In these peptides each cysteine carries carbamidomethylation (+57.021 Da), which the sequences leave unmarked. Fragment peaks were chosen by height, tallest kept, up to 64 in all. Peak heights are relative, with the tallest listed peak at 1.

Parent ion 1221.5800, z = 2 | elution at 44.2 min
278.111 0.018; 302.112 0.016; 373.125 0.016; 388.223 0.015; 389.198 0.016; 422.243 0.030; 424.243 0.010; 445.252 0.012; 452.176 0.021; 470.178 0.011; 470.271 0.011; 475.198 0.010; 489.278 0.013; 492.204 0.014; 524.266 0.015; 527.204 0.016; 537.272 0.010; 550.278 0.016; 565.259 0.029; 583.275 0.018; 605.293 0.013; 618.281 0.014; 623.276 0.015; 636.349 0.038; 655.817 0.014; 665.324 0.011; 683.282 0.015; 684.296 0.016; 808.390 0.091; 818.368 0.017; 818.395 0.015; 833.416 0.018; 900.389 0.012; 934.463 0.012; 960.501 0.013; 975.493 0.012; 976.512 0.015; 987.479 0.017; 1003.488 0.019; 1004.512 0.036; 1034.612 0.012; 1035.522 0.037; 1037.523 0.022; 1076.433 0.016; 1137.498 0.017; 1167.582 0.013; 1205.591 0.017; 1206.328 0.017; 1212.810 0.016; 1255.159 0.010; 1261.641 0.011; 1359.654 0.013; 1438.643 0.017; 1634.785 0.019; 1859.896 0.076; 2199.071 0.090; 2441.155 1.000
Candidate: ENEPLPGAPVPMPTISGACFAMR
Reliability: probable
Modified residues: only the fixed ones; Formula: C106H168N28O32S3; Theoretical neutral mass: 2441.1542 Da; Cleavages seen: 7 of 22; Protein: Rhamnosyl transferase (CCNA_00497, A0A0H3C6Z5); Measured neutral mass: 2441.145 Da; Order taken from the database: E1-N2, P4-L5, P6-A8, P9-V10, P11-A18, F20-R23
Peak labels:
808.39: b8
2199.07: y21
1859.90: y18
1035.52: y20++
1004.51: b10
422.24: internal-PGAPV
565.26: b5-H2O
452.18: b4-H2O
1634.79: y15
583.28: b5
987.48: b10-NH3
1438.64: y13
684.30: y5
976.51: a10
524.27: y4

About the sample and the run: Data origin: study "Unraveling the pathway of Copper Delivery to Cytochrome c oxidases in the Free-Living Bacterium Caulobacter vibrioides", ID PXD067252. In terms of species, the sample is from Caulobacter vibrioides NA1000. Recorded for this sample: strain: NA1000; material: whole cells. The enzyme used for digestion was trypsin. Acquisition instrument: timsTOF Pro.